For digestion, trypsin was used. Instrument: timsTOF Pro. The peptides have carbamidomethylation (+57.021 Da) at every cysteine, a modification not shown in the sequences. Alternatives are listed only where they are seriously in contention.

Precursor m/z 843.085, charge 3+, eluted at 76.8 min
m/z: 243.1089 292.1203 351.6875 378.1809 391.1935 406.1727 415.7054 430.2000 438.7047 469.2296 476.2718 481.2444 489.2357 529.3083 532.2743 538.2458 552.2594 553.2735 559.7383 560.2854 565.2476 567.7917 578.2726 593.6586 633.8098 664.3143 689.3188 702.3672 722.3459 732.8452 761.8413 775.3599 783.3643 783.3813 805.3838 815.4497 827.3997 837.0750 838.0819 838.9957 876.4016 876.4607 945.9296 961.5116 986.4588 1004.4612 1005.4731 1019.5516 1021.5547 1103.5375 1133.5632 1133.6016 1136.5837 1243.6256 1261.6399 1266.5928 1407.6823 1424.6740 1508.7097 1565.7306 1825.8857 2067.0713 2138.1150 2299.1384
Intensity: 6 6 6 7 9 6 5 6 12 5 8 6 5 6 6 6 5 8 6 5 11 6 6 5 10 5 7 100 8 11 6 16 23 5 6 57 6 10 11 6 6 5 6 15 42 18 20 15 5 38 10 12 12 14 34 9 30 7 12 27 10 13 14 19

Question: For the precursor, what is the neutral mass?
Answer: M = (m/z − 1.00728) × 3 = 2526.233 Da.

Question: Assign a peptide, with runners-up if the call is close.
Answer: LPN(deam)GSGTFTQVYQNGFLPEIESK, 0.85; other, 0.15

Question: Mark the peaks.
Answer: 476.2718 y4+; 702.3672 y6+; 351.6875 y6++; 815.4497 y7+; 1019.5516 y9+; 1133.6016 y10+; 1261.6399 y11+; 805.3838 y22+++; 775.3599 b8+; 876.4016 b9+; 1004.4612 b10+; 1103.5375 b11+; 1266.5928 b12+; 1508.7097 b14+; 1565.7306 b15+; 1825.8857 b17+; 1243.6256 y11-H2O+; 1407.6823 y12-NH3+; 986.4588 b10-H2O+; 837.0750 p-H2O+++; 243.1089 int. QN; 406.1727 int. YQN; 469.2296 int. PEIE; 1005.4731 b10+ iso1